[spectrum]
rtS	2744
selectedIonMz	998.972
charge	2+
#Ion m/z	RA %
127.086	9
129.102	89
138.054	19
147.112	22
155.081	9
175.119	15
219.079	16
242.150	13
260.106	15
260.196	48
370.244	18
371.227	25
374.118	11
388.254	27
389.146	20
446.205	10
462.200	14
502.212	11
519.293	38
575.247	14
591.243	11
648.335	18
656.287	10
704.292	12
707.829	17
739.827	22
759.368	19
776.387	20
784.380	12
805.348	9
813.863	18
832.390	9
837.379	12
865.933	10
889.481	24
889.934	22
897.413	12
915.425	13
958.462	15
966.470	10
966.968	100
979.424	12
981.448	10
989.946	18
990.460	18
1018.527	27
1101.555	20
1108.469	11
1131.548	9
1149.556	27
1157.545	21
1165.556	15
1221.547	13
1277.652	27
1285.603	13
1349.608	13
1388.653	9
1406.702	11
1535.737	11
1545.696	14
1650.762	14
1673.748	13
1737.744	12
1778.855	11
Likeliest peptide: AM[Oxidation]KDEEKMEIQEMQLK (0.50) or AM[Oxidation]KDEEKMELQEMQLK (0.50)
Ions assigned for the first candidate:
m/z 966.97: parent-CH4SO++
m/z 129.10: y1-H2O
m/z 260.20: y2
m/z 519.29: y4
m/z 388.25: y3
m/z 1149.56: y9
m/z 1018.53: y8
m/z 1277.65: y10
m/z 371.23: y3-NH3
m/z 889.48: y7
m/z 147.11: y1
m/z 889.93: y14++
m/z 739.83: b12++
m/z 1157.55: b10-CH4SO
m/z 776.39: y6
m/z 389.15: int(QEM)
m/z 759.37: y6-NH3
m/z 648.34: y5
m/z 370.24: y3-H2O
m/z 990.46: parent-NH3++
m/z 219.08: b2
m/z 260.11: int(MQ)
m/z 1650.76: y13
m/z 462.20: b4
m/z 1545.70: b13-CH4SO
m/z 1349.61: b11
m/z 1285.60: b11-CH4SO
m/z 915.43: b8-CH4SO
m/z 242.15: int(IQ)
m/z 1221.55: b10
m/z 1673.75: b14-CH4SO
m/z 784.38: b7-CH4SO
m/z 979.42: b8
m/z 1737.74: b14
m/z 1406.70: y11
m/z 1778.86: y14
m/z 591.24: b5
m/z 502.21: int(KDEE)
m/z 1108.47: b9
m/z 1535.74: y12
m/z 374.12: int(DEE)
m/z 656.29: b6-CH4SO
m/z 155.08: b2-CH4SO
m/z 1131.55: y9-H2O
m/z 805.35: b13++

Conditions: Derived from Homo sapiens. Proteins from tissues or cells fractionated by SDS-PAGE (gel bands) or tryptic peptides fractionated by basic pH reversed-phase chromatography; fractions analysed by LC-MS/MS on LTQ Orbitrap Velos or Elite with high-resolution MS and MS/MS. Sample conditions: clinical group: histologically normal; time: adult; material: ovary; extract: SDS-PAGE gel protein fractionation; method: gel fractionation, LTQ Orbitrap Elite; fraction: 18. The peptides come from proteins digested with trypsin. Which fragmentation method? HCD.